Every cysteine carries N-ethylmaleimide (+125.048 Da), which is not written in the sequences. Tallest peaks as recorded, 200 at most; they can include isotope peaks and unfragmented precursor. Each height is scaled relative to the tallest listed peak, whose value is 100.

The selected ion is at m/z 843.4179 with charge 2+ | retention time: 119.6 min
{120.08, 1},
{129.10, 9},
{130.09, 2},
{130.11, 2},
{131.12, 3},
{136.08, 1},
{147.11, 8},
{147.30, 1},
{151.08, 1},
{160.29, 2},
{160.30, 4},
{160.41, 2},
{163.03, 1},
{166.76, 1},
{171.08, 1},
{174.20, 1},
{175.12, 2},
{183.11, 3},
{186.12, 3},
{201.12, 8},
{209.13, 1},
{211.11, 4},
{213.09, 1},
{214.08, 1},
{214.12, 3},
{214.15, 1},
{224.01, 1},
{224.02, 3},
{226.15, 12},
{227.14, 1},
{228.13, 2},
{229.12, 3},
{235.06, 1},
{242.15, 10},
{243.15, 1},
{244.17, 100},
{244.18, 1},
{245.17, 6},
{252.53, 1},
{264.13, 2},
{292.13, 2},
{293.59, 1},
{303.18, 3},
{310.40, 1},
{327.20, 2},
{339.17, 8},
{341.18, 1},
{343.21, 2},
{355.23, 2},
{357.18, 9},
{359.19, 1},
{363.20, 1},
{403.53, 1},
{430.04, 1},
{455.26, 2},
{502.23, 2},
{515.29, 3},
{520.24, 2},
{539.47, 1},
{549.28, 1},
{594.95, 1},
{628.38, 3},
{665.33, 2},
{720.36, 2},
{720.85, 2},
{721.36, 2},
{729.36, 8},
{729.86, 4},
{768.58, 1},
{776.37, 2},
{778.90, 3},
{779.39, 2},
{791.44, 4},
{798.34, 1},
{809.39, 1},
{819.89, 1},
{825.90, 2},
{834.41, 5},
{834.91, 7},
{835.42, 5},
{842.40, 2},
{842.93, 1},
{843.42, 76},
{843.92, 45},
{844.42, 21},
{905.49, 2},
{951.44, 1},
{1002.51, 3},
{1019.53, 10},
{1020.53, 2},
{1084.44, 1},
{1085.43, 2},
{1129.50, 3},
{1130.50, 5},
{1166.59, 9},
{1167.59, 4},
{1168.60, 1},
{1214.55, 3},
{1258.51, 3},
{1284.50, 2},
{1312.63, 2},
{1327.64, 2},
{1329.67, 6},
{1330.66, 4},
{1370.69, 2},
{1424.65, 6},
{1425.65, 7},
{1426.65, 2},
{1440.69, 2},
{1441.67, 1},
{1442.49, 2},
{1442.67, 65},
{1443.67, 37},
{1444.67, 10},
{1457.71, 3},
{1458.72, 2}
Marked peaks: 147.11 = y1, 244.17 = y2, 359.19 = y3, 515.29 = y4, 628.38 = y5, 791.44 = y6, 905.49 = y7, 1019.53 = y8, 1166.59 = y9, 665.33 = y10++, 1457.71 = y11, 729.36 = y11++, 778.90 = y12++, 229.12 = b2, 357.18 = b3, 520.24 = b4, 1327.64 = b10, 1442.67 = b11, 129.10 = y1-H2O, 130.09 = y1-NH3, 226.15 = y2-H2O, 227.14 = y2-NH3, 341.18 = y3-H2O, 1002.51 = y8-NH3, 1312.63 = y10-NH3, 1440.69 = y11-NH3, 720.36 = y11-H2O++, 720.85 = y11-NH3++, 211.11 = b2-H2O, 339.17 = b3-H2O, 502.23 = b4-H2O, 1424.65 = b11-H2O, 1425.65 = b11-NH3, 201.12 = a2, 834.41 = precursor-H2O++, 834.91 = precursor-NH3++, 843.42 = precursor++, 213.09 = int DP, 228.13 = int VQ, 264.13 = int QY-CO, 292.13 = int QY, 120.08 = Imm-F, 136.08 = Imm-Y, 130.11 = y1-H2O 13C, 245.17 = y2 13C, 721.36 = y11-NH3++ 13C, 729.86 = y11++ 13C, 779.39 = y12++ 13C, 835.42 = precursor-NH3++ 13C, 843.92 = precursor++ 13C, 844.42 = precursor++ 13C2, 1020.53 = y8 13C, 1167.59 = y9 13C, 1168.60 = y9 13C2, 1426.65 = b11-NH3 13C, 1443.67 = b11 13C, 1444.67 = b11 13C2, 1458.72 = y11 13C
Potential peptides:
- EVQYFNNYLRDPK: very high
Modified residues: none
Calculated mass: 1684.8209 Da
Bonds covered: 12 of 12
Neutral mass: 1684.821 Da
Stretches of unproven order: none

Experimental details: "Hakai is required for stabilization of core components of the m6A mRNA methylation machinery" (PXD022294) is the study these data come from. The sample originates from Drosophila melanogaster. Experimental condition: strain: S2R+; material: cells; genotype: control knockdown (lacZ dsRNA). The digest was prepared with trypsin. The mass spectrometer used was Q Exactive Plus, with HCD as the fragmentation method.